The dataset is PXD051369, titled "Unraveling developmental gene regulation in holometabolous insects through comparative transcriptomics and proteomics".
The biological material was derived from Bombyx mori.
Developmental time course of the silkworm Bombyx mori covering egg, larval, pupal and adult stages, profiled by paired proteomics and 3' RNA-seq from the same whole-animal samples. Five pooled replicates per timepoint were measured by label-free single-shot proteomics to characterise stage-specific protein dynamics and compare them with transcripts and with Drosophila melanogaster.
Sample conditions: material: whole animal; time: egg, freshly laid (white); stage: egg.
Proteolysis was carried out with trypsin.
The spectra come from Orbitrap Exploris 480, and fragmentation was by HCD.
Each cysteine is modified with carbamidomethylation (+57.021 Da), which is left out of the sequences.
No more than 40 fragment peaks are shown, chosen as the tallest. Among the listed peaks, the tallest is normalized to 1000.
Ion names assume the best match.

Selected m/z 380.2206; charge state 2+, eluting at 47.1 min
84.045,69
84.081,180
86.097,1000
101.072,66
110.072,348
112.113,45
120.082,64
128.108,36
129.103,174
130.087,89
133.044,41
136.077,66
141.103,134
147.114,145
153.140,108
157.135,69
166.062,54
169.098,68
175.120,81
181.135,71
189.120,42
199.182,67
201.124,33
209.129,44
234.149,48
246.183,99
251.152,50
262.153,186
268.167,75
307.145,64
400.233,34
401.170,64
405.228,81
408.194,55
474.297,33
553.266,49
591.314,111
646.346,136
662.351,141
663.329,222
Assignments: 147.114 y1+, 246.183 y2+, 474.297 y4+, 401.170 b4+, 129.103 y1-H2O+, 130.087 y1-NH3+, 84.045 immonium E-H2O, 84.081 immonium K-NH3, 86.097 immonium L/I
Assignment: EGVDIVK 0.45; else IGDIDVK 0.20; else none of these 0.35
The fragments do not clearly separate these candidates.